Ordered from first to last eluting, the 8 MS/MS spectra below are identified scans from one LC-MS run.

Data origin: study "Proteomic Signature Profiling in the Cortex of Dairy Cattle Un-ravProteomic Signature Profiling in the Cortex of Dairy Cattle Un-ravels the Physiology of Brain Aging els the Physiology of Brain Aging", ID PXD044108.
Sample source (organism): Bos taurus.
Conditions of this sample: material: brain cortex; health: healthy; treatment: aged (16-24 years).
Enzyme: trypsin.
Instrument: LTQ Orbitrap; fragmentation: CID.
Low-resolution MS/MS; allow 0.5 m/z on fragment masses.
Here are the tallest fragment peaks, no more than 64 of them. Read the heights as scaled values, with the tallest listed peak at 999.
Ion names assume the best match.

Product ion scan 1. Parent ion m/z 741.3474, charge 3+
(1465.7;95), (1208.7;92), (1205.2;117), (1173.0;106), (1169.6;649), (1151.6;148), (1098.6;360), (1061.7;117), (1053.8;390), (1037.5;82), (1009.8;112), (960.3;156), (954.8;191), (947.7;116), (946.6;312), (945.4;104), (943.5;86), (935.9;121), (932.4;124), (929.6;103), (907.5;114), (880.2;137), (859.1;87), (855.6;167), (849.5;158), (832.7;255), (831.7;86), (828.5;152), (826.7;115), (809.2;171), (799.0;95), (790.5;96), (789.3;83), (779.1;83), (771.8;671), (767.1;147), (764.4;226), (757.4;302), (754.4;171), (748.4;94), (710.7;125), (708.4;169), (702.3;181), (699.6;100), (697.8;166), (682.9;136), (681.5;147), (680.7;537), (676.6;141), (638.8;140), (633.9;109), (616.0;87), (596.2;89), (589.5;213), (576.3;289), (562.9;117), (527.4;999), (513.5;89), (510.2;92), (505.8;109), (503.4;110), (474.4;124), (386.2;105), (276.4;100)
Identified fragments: 276.4 -> y2, 757.4 -> y7, 828.5 -> y8, 1053.8 -> y10, 562.9 -> y11^2+, 954.8 -> y19^2+, 1098.6 -> b12, 1169.6 -> b13, 633.9 -> b14^2+, 697.8 -> b15^2+, 1465.7 -> b16, 1009.8 -> y21-18^2+, 1151.6 -> b13-18, 527.4 -> b6 or y10^2+, 589.5 -> y5 or y12-18^2+
Interpretation: GEGAPDAATEQAAPQAPAPSEEK
ID confidence: 90%
Alternatives: -
Mods: none
Elemental formula: C92H144N26O38
Mass error: +3.1 ppm
Matched intensity: 36%
Protein: Neuromodulin (GAP43, P06836)
Protein positions: 116-138
Protein's organism: Bos taurus
Precursor neutral mass: 2221.020 Da

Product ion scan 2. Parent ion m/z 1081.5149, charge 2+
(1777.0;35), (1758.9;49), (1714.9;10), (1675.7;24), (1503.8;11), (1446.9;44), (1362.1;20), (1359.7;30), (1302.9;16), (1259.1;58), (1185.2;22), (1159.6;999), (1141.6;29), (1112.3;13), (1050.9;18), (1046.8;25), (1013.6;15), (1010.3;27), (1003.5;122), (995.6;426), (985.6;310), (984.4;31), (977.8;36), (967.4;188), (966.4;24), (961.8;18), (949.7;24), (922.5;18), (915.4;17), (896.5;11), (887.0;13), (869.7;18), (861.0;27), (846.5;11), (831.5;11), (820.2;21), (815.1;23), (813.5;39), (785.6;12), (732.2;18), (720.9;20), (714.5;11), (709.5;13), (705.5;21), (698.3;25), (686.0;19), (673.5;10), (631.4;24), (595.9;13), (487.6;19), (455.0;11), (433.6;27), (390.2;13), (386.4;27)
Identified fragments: 386.4 -> y4, 1159.6 -> y12, 1359.7 -> y14, 1446.9 -> y15, 995.6 -> y20^2+, 1003.5 -> b10, 1675.7 -> b17, 1777.0 -> b18, 1141.6 -> y12-18, 698.3 -> b7-18, 985.6 -> b10-18, 1758.9 -> b18-18
Interpretation: ATPGMEESTVPTTQSSATPAAK
ID confidence: 90%
Alternatives: -
Mods: none
Elemental formula: C89H148N24O36S
Mass error: -2.6 ppm
Matched intensity: 68%
Protein: CaM kinase-like vesicle-associated protein (CAMKV, A0AAA9S4P9)
Protein positions: 721-742
Protein's organism: Bos taurus
Precursor neutral mass: 2161.015 Da

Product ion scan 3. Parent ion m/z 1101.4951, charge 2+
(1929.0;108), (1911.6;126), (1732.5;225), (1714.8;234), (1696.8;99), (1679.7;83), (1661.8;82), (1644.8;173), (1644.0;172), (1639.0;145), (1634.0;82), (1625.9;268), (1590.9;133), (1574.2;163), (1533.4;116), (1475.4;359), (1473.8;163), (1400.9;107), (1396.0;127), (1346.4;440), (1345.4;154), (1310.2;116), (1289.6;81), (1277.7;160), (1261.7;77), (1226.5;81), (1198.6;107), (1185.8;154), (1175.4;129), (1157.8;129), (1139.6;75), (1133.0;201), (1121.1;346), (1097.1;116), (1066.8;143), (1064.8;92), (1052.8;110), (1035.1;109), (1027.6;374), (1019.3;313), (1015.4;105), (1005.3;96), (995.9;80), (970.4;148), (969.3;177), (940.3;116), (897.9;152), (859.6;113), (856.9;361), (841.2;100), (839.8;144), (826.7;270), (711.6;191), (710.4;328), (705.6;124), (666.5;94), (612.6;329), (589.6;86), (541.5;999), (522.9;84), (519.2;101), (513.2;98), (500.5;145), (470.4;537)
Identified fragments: 470.4 -> y4, 541.5 -> y5, 612.6 -> y6, 826.7 -> y8, 1027.6 -> y10, 1185.8 -> y12, 1175.4 -> b10, 1590.9 -> b14, 1661.8 -> b15, 1929.0 -> b18, 710.4 -> b6-18, 1644.8 -> b15-17, 1714.8 -> b16-18
Interpretation: EQSGYYEC[Carbamidomethyl]SASNDVAAPVVR
ID confidence: 99%
Alternatives: -
Mods: carbamidomethylation on C8
Elemental formula: C92H140N26O35S
Mass error: +2.8 ppm
Matched intensity: 34%
Precursor neutral mass: 2200.976 Da

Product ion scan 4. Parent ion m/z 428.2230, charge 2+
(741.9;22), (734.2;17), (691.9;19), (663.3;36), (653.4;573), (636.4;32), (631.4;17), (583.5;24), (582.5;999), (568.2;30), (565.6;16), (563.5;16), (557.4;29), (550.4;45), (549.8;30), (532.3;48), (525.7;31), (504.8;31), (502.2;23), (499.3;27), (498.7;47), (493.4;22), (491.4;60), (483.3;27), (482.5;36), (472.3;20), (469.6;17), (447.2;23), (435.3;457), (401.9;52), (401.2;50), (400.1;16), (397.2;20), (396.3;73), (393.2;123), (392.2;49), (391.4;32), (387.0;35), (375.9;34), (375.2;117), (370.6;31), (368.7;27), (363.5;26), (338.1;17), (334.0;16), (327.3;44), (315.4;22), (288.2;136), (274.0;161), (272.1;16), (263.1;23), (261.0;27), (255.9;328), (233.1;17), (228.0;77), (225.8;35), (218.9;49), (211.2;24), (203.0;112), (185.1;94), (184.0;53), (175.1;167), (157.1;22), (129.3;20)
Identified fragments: 288.2 -> y2, 435.3 -> y3, 582.5 -> y4, 653.4 -> y5, 203.0 -> b2, 274.0 -> b3, 568.2 -> b5, 157.1 -> y1-18, 636.4 -> y5-17, 185.1 -> b2-18, 663.3 -> b6-18, 393.2 -> a4, 175.1 -> y1 or a2, 583.5 -> y4 isotope
Interpretation: DSAFFLR
ID confidence: 99%
Alternatives: -
Mods: none
Elemental formula: C40H58N10O11
Mass error: +3.3 ppm
Matched intensity: 60%
Protein: Retinaldehyde-binding protein 1 (RLBP1, P10123)
Protein positions: 92-98
Protein's organism: Bos taurus
Precursor neutral mass: 854.431 Da

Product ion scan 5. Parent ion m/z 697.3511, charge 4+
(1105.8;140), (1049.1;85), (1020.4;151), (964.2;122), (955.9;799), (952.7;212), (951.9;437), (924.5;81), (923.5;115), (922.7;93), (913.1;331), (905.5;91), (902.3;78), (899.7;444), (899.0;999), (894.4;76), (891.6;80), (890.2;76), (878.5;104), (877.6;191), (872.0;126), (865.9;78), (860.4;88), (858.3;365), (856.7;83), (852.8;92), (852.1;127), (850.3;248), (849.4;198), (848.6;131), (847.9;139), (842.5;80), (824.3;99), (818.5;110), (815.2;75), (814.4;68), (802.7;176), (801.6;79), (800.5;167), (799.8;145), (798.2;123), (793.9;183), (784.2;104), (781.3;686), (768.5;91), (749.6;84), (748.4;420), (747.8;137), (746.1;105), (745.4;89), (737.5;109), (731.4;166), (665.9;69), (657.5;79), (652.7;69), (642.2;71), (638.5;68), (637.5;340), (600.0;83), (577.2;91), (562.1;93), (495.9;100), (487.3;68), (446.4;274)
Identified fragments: 446.4 -> y4, 577.2 -> y5, 748.4 -> y7, 877.6 -> y8, 858.3 -> y23^3+, 745.4 -> b13^2+, 793.9 -> b14^2+, 842.5 -> b15^2+, 899.0 -> b16^2+, 955.9 -> b17^2+, 1020.4 -> b18^2+, 1105.8 -> b20^2+, 781.3 -> b21^3+, 731.4 -> y7-17, 860.4 -> y8-17, 637.5 -> b11^2+ or b17^3+, 878.5 -> y8 isotope
Interpretation: TILSDDWKDAKTDPPIIEGNMEAAR
ID confidence: 99%
Alternatives: -
Mods: none
Elemental formula: C120H192N32O42S
Mass error: +5.7 ppm
Matched intensity: 47%
Protein: Contactin-1 (CNTN1, Q28106)
Protein positions: 643-667
Protein's organism: Bos taurus
Precursor neutral mass: 2785.375 Da

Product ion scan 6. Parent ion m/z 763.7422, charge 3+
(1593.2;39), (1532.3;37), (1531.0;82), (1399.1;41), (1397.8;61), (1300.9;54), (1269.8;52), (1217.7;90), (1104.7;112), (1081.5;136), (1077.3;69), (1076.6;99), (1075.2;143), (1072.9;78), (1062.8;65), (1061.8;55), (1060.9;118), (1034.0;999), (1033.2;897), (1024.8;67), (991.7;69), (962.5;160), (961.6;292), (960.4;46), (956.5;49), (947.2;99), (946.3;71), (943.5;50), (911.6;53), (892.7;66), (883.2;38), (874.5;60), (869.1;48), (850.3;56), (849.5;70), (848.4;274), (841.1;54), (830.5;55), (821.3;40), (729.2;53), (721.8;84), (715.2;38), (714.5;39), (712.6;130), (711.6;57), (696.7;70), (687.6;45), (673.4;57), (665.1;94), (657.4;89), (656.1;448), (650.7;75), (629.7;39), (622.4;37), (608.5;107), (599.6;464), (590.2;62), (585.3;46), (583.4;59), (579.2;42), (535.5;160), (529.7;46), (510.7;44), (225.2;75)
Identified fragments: 535.5 -> y5, 848.4 -> y8, 961.6 -> y9, 1397.8 -> y13, 1033.2 -> y20^2+, 1076.6 -> y21^2+, 225.2 -> b2, 892.7 -> b9, 608.5 -> b12^2+, 665.1 -> b13^2+, 721.8 -> b14^2+, 830.5 -> y8-18, 841.1 -> y16-18^2+, 947.2 -> y18-18^2+, 599.6 -> b12-18^2+, 656.1 -> b13-18^2+, 869.1 -> b17-18^2+, 849.5 -> y8 isotope, 962.5 -> y9 isotope
Interpretation: HSPGVITSLGEHILTPDSSLTK
ID confidence: 90%
Alternatives: -
Mods: none
Elemental formula: C100H165N27O34
Mass error: +1.5 ppm
Matched intensity: 49%
Protein: Microtubule associated protein 1A (MAP1A, A0A3Q1M9Z4)
Protein positions: 1536-1557
Protein's organism: Bos taurus
Precursor neutral mass: 2288.205 Da

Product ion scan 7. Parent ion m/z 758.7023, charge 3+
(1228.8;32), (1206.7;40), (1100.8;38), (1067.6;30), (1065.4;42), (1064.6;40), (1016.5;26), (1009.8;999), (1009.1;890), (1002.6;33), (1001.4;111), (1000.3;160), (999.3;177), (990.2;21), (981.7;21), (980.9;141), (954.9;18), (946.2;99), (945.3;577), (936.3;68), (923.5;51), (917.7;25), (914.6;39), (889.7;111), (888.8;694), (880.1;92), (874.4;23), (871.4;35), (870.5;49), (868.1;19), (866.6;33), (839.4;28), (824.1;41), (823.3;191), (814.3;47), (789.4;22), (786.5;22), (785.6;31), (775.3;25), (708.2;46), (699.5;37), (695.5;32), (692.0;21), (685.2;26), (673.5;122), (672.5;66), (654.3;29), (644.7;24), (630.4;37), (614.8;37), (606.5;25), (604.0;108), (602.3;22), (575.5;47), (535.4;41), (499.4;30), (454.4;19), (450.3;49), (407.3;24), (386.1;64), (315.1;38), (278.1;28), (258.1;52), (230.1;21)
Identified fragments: 278.1 -> y2, 407.3 -> y3, 535.4 -> y4, 1228.8 -> y10, 614.8 -> y10^2+, 823.3 -> y14^2+, 888.8 -> y15^2+, 945.3 -> y16^2+, 980.9 -> y17^2+, 1009.1 -> y18^2+, 258.1 -> b2, 315.1 -> b3, 386.1 -> b4, 499.4 -> b5, 870.5 -> b16^2+, 999.3 -> b18^2+, 1064.6 -> b19^2+, 230.1 -> a2
Interpretation: AWGAIMTEADKVSELHQEMK
ID confidence: 99%
Alternatives: -
Mods: none
Elemental formula: C98H156N26O32S2
Mass error: +1.3 ppm
Matched intensity: 51%
Protein: Protein kinase C and casein kinase substrate in neurons protein 1 (PACSIN1, A7MBI0)
Protein positions: 83-102
Protein's organism: Bos taurus
Precursor neutral mass: 2273.085 Da

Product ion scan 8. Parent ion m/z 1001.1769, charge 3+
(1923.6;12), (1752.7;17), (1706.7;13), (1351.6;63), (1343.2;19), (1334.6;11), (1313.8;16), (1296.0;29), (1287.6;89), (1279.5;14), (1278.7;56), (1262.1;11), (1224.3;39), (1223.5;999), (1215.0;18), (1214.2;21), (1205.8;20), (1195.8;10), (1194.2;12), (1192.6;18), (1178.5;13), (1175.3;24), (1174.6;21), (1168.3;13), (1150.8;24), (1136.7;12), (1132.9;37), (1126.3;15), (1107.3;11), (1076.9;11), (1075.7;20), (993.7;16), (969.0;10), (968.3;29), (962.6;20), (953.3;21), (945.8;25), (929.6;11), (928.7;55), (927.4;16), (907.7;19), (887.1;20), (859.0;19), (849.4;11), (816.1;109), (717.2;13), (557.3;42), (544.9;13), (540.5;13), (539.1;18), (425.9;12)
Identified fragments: 928.7 -> y8, 1132.9 -> y10, 1223.5 -> y23^2+, 816.1 -> y23^3+, 1287.6 -> y24^2+, 1351.6 -> y25^2+, 968.3 -> y27^3+, 557.3 -> b5, 953.3 -> y18-18^2+, 1214.2 -> y23-18^2+, 929.6 -> y8 isotope
Interpretation: VAEEQPPNTLIGSLAADYGFPDVGHLYK
ID confidence: 90%
Alternatives: -
Mods: none
Elemental formula: C137H205N33O43
Mass error: +7.3 ppm
Matched intensity: 68%
Protein: Protocadherin 1 (PCDH1, A0AAA9SN71)
Protein positions: 64-91
Protein's organism: Bos taurus
Precursor neutral mass: 3000.509 Da